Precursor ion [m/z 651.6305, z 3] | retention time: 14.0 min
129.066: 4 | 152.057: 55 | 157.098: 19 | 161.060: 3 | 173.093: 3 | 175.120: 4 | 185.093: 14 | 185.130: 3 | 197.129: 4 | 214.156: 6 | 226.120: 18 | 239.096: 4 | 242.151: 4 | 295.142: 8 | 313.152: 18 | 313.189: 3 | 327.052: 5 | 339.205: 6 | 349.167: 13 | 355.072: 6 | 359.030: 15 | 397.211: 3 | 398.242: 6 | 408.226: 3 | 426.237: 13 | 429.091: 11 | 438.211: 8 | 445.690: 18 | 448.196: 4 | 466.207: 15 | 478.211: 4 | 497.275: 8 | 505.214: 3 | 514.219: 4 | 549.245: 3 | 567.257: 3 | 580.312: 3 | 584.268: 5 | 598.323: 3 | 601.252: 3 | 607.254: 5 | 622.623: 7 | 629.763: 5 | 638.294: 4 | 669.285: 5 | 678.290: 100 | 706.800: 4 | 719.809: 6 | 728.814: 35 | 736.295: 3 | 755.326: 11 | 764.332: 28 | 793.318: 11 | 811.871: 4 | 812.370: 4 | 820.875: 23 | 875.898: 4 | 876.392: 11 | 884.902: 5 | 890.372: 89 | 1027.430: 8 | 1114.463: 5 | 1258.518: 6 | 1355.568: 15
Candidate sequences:
#1 SPQLATPGSSHPGEEEC(+71.04)R (high)
Molecular formula: C79H125N25O31S; Theoretical neutral mass: 1951.8694 Da; Precursor mass error: +0.1 ppm; Share of listed intensity explained: 81%; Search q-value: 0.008; Protein: Histone-lysine N-methyltransferase SETD5 (SETD5, Q9C0A6); Position in protein: 865-882; Organism: Homo sapiens; Precursor neutral mass: 1951.870 Da; Order not shown by the fragments: none
Explained peaks: 175.120 [y1 +R], 349.167 [y2 +C(+71.04)], 478.211 [y3 +E], 607.254 [y4 +E], 736.295 [y5 +E], 793.318 [y6 +G], 890.372 [y7 +P], 445.690 [y7^2+], 1027.430 [y8 +H], 514.219 [y8^2+], 1114.463 [y9 +S], 601.252 [y10^2+ +S], 1258.518 [y11 +G], 629.763 [y11^2+], 1355.568 [y12 +P], 678.290 [y12^2+], 728.814 [y13^2+ +T], 764.332 [y14^2+ +A], 820.875 [y15^2+ +L], 884.902 [y16^2+ +Q], 622.623 [y17^3+ +P], 185.093 [b2 +SP], 313.152 [b3 +Q], 426.237 [b4 +L], 497.275 [b5 +A], 598.323 [b6 +T], 505.214 [y8-18^2+], 669.285 [y12-18^2+], 719.809 [y13-18^2+], 755.326 [y14-18^2+], 811.871 [y15-18^2+], 875.898 [y16-18^2+], 876.392 [y16-17^2+], 295.142 [b3-18], 408.226 [b4-18], 580.312 [b6-18], 157.098 [a2], 398.242 [a4], 173.093 [internal-AT], 185.130 [internal-LA], 214.156 [internal-QL-28], 226.120 [internal-PQ], 242.151 [internal-QL], 313.189 [internal-QLA], 339.205 [internal-PQL], 466.207 [internal-PGSSH], 812.370 [y15-18^2+ 13C]

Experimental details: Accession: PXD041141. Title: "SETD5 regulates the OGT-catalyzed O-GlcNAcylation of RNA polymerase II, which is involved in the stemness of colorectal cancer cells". Sample: Homo sapiens. Conditions of this sample: strain: HEK293T; material: cells, anti-FLAG immunoprecipitate (SETD5 gel band); genotype: Flag-SETD5 and OGT overexpression; treatment: Thiamet-G (OGA inhibitor); extract: anti-FLAG immunoprecipitation, in-gel tryptic digest. The proteins were cleaved with trypsin. Setup: Orbitrap Fusion Lumos, HCD.